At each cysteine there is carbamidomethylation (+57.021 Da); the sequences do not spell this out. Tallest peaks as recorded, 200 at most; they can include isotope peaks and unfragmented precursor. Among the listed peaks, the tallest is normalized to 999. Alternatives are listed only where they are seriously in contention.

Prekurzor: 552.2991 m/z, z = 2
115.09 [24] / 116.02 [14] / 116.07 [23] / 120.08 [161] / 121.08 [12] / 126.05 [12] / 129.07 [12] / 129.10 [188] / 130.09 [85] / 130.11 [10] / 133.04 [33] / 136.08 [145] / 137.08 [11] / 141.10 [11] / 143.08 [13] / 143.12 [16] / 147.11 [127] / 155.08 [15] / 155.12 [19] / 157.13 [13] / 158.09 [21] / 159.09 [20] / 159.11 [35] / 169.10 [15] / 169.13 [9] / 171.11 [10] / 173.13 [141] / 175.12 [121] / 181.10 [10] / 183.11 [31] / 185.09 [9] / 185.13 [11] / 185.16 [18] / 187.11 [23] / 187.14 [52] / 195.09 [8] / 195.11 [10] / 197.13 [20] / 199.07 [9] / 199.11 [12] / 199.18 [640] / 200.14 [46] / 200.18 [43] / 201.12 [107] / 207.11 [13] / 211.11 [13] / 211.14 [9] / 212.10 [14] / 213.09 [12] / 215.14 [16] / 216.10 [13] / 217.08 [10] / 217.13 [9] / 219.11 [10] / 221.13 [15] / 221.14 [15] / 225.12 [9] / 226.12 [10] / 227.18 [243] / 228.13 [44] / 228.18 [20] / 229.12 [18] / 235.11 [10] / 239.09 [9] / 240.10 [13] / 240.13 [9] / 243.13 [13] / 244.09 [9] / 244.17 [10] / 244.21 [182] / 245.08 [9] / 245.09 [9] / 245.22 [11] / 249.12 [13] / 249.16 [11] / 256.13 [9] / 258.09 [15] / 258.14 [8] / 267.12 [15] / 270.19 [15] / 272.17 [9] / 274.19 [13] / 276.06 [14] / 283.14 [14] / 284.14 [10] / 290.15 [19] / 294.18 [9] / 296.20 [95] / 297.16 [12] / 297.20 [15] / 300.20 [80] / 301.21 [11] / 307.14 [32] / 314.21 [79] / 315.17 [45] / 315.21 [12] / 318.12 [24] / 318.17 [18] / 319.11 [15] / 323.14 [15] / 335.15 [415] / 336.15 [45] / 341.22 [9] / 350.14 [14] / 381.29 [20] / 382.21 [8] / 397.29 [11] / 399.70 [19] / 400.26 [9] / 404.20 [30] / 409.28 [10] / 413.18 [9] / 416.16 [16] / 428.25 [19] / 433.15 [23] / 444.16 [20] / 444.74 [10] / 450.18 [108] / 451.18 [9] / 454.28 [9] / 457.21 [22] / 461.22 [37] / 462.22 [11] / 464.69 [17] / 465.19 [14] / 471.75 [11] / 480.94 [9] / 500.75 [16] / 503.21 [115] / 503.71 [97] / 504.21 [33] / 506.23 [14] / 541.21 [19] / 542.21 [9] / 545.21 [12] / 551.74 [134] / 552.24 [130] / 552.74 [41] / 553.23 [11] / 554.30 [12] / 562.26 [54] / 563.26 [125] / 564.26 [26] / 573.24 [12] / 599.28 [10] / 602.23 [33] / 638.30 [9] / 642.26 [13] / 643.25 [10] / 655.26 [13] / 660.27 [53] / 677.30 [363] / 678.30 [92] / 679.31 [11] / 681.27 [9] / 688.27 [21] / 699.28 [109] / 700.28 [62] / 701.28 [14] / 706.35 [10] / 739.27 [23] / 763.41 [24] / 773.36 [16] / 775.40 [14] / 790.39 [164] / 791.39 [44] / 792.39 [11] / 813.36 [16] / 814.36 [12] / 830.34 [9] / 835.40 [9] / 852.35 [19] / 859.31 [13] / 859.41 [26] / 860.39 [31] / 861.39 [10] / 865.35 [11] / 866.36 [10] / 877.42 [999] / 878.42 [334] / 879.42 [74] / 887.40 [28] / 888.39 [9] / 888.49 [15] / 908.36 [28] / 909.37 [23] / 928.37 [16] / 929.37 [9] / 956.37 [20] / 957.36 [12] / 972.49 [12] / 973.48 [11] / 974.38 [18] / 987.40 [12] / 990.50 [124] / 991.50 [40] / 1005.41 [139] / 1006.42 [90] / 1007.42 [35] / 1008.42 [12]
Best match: LLSLNIDCR
Match confidence: 99%
Mods: only the fixed ones
Error: +2.9 ppm
Explained intensity: 56%
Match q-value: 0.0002
Observed mass: 1102.584 Da
Order not fixed by the main ion series: none
Annotated peaks: 133.04 is immonium C(cam), 158.09 is y1-NH3, 173.13 is internal LS-CO, 175.12 is y1, 183.11 is internal LS-H2O, 199.18 is a2, 200.14 is internal LN-CO, 200.18 is a2 iso1, 201.12 is internal LS, 227.18 is b2, 228.13 is internal LN, 228.18 is b2 iso1, 229.12 is internal ID, 276.06 is internal DC, 296.20 is b3-H2O, 297.16 is internal SLN-H2O, 297.20 is b3-H2O iso1, 314.21 is b3, 315.17 is internal SLN, 315.21 is b3 iso1, 318.12 is y2-NH3, 335.15 is y2, 336.15 is y2 iso1, 341.22 is internal LNI, 409.28 is b4-H2O, 428.25 is internal LSLN, 433.15 is y3-NH3, 450.18 is y3, 451.18 is y3 iso1, 563.26 is y4, 564.26 is y4 iso1, 660.27 is y5-NH3, 677.30 is y5, 678.30 is y5 iso1, 679.31 is y5 iso2, 773.36 is y6-NH3, 790.39 is y6, 791.39 is y6 iso1, 792.39 is y6 iso2, 859.41 is y7-H2O, 860.39 is y7-NH3, 861.39 is y7-NH3 iso1, 877.42 is y7, 878.42 is y7 iso1, 879.42 is y7 iso2, 972.49 is y8-H2O, 973.48 is y8-H2O iso1, 990.50 is y8, 991.50 is y8 iso1

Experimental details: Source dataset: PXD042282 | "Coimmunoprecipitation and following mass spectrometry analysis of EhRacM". This one is from Entamoeba histolytica HM-1:IMSS. The study asks which proteins bind the Rho small GTPase EhRacM, a negative regulator of macropinocytosis in Entamoeba histolytica. HA-tagged EhRacM and an empty HA vector (mock) were expressed in trophozoites, crosslinked, and immunoprecipitated with anti-HA. Three independent co-IP pairs were analysed by shotgun proteomics. The sample: strain: HM-1:IMSS; material: trophozoites; genotype: HA-EhRacM overexpression; treatment: DSP crosslinking; medium: BIS medium; extract: anti-HA co-immunoprecipitation eluate. The protease used was trypsin. Which instrument? Orbitrap Fusion Lumos.